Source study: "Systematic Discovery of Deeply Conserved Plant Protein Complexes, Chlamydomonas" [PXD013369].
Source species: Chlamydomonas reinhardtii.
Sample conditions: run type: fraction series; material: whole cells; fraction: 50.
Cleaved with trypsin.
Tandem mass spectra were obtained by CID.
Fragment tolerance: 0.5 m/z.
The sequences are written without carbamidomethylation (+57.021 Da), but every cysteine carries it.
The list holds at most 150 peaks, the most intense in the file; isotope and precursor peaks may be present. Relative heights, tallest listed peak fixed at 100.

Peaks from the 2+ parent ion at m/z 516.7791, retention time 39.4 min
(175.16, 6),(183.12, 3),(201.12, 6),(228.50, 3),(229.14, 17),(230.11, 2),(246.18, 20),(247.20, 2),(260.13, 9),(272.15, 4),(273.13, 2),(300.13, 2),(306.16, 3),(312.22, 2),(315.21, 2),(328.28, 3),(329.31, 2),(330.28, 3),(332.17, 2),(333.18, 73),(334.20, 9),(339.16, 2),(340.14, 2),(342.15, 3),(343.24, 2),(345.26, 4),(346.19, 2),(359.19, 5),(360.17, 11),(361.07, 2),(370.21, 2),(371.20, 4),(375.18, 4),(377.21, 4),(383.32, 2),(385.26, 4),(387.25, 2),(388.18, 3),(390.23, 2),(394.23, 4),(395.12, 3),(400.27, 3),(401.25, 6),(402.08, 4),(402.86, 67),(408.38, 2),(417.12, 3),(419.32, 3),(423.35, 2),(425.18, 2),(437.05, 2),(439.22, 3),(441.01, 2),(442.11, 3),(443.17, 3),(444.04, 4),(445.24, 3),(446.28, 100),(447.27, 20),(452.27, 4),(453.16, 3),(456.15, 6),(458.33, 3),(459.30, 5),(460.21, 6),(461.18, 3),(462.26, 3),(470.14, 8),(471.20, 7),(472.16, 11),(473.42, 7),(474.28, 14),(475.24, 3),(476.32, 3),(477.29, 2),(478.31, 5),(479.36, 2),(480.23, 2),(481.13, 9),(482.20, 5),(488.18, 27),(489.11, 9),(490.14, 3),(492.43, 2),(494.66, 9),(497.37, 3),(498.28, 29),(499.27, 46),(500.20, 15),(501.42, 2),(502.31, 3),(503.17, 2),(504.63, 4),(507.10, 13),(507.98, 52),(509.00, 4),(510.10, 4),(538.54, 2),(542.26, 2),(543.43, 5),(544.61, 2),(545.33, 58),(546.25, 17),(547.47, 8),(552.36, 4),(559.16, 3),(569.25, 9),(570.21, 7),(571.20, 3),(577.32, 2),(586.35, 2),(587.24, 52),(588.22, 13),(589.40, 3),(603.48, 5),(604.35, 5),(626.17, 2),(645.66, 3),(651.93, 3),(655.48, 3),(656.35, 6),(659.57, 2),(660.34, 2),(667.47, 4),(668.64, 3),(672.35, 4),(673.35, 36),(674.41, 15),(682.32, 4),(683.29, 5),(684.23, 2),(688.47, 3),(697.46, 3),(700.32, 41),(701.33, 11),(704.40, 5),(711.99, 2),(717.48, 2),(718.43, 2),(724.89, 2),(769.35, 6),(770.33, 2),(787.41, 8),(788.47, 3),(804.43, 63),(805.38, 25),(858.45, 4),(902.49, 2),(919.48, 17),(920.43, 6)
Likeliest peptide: IDMQVLSAR (99%)
Monoisotopic mass: 1031.5434 Da
Precursor mass error: +0.3 ppm
Intensity explained: 61%
Taxon: Chlamydomonas reinhardtii
Order taken from the database: none
Annotation: 175.16 y1 | 201.12 a2 | 229.14 b2 | 246.18 y2 | 315.21 y3-H2O | 332.17 a3 | 333.18 y3 | 342.15 b3-H2O | 360.17 b3 | 361.07 b3 isotope | 402.86 y7++ | 446.28 y4 | 447.27 y4 isotope | 470.14 b4-H2O | 488.18 b4 | 489.11 b4 isotope | 507.98 p-H2O++ | 545.33 y5 | 546.25 y5 isotope | 569.25 b5-H2O | 587.24 b5 | 588.22 b5 isotope | 673.35 y6 | 674.41 y6 isotope | 682.32 b6-H2O | 683.29 b6-NH3 | 684.23 b6-NH3 isotope | 700.32 b6 | 701.33 b6 isotope | 769.35 b7-H2O | 804.43 y7 | 805.38 y7 isotope | 858.45 b8 | 919.48 y8 | 920.43 y8 isotope